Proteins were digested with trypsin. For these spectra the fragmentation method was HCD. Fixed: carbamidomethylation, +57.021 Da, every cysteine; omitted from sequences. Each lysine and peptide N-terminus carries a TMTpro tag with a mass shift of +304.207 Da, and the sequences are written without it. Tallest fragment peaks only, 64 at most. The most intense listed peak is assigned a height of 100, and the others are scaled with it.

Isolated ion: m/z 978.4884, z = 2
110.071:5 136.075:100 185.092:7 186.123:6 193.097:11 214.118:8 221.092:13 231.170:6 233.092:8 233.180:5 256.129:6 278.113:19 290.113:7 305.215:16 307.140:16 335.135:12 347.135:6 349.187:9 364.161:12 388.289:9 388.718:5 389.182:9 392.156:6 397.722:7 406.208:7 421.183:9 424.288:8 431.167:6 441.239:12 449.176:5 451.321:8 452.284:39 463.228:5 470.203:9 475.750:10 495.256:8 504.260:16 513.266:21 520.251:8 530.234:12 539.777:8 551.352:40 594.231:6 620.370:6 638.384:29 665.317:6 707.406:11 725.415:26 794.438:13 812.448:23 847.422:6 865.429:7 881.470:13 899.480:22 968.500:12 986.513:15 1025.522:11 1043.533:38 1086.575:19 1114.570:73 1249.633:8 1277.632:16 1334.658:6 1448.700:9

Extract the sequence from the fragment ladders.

Since the precursor at m/z 978.4884 has charge 2+, its neutral mass is 1954.962 Da.

b-ion ladder, read starting at the N-terminus, from a single proton (1.007):
b1 452.284: +451.277 = F with the terminal +304.21
b2 551.352: +99.068 = V
b3 638.384: +87.032 = S
b4 725.415: +87.031 = S
b5 812.448: +87.033 = S
b6 899.480: +87.032 = S
b7 986.513: +87.033 = S
b8 1043.533: +57.020 = G
b9 1114.570: +71.037 = A
b10 1277.632: +163.062 = Y
b11 1334.658: +57.026 = G
b 1448.700: +114.042 = possibly N, or G + G
Beyond the last b ion, up to the whole peptide (MH+, less water): 489.26 = a stretch of undetermined residues

Reading, N- to C-terminus: FVSSSSSGAYG{114.042}{489.26} (unresolved stretches are given as masses).

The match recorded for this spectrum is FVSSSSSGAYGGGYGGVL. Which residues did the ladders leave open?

The gap of 114.042 is GG, calculated 114.043.
The gap of 489.26 is YGGVL, calculated 489.259.
The peptide's calculated mass is 1954.960 Da.

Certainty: 0.99
Annotated peaks:
m/z 231.170: y(2)+
m/z 452.284: b(1)+
m/z 551.352: b(2)+
m/z 638.384: b(3)+
m/z 725.415: b(4)+
m/z 812.448: b(5)+
m/z 899.480: b(6)+
m/z 986.513: b(7)+
m/z 1043.533: b(8)+
m/z 1114.570: b(9)+
m/z 1277.632: b(10)+
m/z 1334.658: b(11)+
m/z 1448.700: b(13)+
m/z 620.370: b(3)-H2O+
m/z 707.406: b(4)-H2O+
m/z 794.438: b(5)-H2O+
m/z 881.470: b(6)-H2O+
m/z 968.500: b(7)-H2O+
m/z 1025.522: b(8)-H2O+
m/z 424.288: a(1)+
m/z 1086.575: a(9)+
m/z 1249.633: a(10)+
m/z 193.097: int(YG-CO)
m/z 214.118: int(GGV)
m/z 221.092: int(YG)
m/z 278.113: int(YGG)
m/z 335.135: int(YGGG)
m/z 136.075: imm. Y
m/z 305.215: whole tag